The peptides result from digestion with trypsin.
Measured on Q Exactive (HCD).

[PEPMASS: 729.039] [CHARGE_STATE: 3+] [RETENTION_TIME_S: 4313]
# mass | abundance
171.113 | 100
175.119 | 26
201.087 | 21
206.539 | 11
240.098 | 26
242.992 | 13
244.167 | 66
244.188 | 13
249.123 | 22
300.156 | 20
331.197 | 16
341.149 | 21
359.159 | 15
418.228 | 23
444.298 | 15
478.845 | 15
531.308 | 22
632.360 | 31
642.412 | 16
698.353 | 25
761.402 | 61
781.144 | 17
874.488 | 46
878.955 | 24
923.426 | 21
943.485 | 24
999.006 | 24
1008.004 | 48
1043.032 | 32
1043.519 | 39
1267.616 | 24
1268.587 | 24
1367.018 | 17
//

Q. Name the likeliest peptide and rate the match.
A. VAEQ(+0.98)TFIKDDYLETLSSPK, near certain

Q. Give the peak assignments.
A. 244.167 is y2+ | 331.197 is y3+ | 418.228 is y4+ | 531.308 is y5+ | 632.360 is y6+ | 761.402 is y7+ | 874.488 is y8+ | 1267.616 is y11+ | 698.353 is y12++ | 878.955 is y15++ | 943.485 is y16++ | 1008.004 is y17++ | 1043.519 is y18++ | 171.113 is b2+ | 300.156 is b3+ | 999.006 is y17-H2O++ | 201.087 is internal AE | 249.123 is internal TF | 359.159 is internal KDD

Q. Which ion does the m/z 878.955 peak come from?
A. m/z: 878.955 | Ion: y15++ | Description: the last 15 residues (TFIKDDYLETLSSPK), charge 2+

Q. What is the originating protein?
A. SH3-containing GRB2-like protein 3-interacting protein 1 (Sgip1, Q8VD37), residues 382 to 400.

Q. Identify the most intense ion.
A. m/z 171.113 corresponds to b2+, i.e. the first 2 residues (VA), charge 1+.

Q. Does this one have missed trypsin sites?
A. 1, located after K8.